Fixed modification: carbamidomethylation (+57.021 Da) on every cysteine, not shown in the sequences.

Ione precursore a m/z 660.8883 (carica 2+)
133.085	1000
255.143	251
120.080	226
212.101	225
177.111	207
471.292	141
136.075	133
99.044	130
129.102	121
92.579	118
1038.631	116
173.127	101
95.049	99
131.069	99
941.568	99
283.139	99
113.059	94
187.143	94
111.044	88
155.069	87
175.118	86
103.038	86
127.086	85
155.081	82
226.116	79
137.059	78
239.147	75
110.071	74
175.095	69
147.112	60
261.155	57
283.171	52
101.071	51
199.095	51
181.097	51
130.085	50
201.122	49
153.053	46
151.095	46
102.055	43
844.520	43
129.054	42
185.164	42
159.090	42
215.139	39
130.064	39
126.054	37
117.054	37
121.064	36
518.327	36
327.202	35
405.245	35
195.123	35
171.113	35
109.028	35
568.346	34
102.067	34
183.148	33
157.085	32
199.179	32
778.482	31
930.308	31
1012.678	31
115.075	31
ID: GPGAPPPLLFLNK - high
Error: +1.4 ppm; Measured neutral mass: 1319.762 Da; Termini: one end was not made by the enzyme
Interpreted peaks: imm(F) = 120.080, a2 = 127.086, y1-H2O = 129.102, y1-NH3 = 130.085, y1 = 147.112, b2 = 155.081, b3 = 212.101, internal-PGA = 226.116, a4 = 255.143, y2 = 261.155, b4 = 283.139, internal-PPPL = 405.245, y8 2+ = 471.292, internal-PPPLL = 518.327, internal-PPLLF = 568.346, y7 = 844.520, y8 = 941.568, y9 = 1038.631

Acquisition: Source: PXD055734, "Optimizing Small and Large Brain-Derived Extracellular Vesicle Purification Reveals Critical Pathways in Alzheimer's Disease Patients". Sample species: Homo sapiens. Sample details: material: brain-derived extracellular vesicles (prefrontal cortex, post-mortem); clinical group: non-demented control; extract: enriched-small extracellular vesicles; brain dissociation enzyme: collagenase. Peptides were generated by digestion with trypsin. Spectra from Q Exactive, fragmentation method HCD.